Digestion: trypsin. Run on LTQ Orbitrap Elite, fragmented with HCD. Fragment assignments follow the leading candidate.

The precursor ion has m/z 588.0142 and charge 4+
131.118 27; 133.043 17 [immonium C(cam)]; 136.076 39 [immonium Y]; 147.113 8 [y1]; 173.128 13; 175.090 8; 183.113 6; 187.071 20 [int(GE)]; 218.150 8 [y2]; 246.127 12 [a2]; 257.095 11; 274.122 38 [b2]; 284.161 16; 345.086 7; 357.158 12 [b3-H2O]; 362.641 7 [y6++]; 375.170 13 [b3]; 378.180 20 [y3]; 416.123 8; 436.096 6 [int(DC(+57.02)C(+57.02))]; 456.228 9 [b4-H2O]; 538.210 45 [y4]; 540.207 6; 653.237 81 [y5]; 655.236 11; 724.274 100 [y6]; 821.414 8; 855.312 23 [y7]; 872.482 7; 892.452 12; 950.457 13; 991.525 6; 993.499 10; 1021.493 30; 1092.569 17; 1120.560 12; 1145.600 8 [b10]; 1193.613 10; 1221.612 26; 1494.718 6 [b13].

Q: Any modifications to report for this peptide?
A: Yes. The peptide carries the following: carbamidomethylation on C2, carbamidomethylation on C17 and carbamidomethylation on C18.

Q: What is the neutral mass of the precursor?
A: The m/z less the proton mass (1.00728), all multiplied by 4, is 2348.028 Da.

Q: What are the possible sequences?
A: LC(+57.02)TVATLRETYGEMADC(+57.02)C(+57.02)AK (99%)

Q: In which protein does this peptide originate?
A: Albumin (ALB, P02768), residues 98 to 117.

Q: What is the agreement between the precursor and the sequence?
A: The theoretical m/z is 588.0140, which gives an error of +0.3 ppm.